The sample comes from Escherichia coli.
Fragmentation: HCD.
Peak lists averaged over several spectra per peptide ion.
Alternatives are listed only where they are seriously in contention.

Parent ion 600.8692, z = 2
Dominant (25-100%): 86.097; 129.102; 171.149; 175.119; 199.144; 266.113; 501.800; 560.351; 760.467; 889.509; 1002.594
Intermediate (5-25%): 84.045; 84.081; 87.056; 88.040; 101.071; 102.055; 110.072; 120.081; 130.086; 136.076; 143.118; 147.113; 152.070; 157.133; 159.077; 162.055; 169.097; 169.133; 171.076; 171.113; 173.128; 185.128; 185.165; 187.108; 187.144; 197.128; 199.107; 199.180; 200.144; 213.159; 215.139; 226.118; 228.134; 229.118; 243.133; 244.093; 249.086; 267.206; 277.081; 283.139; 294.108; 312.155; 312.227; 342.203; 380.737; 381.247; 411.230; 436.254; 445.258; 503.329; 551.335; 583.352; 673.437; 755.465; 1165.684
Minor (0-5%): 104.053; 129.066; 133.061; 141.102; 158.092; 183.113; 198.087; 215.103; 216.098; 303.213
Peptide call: VVLESLGSIKR
Posterior probability: 99%
Molecular formula: C53H97N15O16 | Intensity explained: 60% | Backbone bonds with an ion: 9 of 10 | Organism: Escherichia coli | Stretches of unproven order: S8-I9
Peaks accounted for:
175.119 y1
303.213 y2
503.329 y4
560.351 y5
673.437 y6
760.467 y7
380.737 y7++
889.509 y8
445.258 y8++
1002.594 y9
501.800 y9++
551.335 y10++
199.144 b2
312.227 b3
158.092 y1-NH3
436.254 y8-H2O++
171.149 a2
143.118 LG-CO internal
171.113 LG internal
185.165 VL-CO internal
213.159 VL internal
215.139 LE-CO internal
243.133 LE internal
342.203 VLE internal
84.045 E-H2O immonium
84.081 K-NH3 immonium
86.097 L/I immonium
102.055 E immonium
200.144 b2 iso1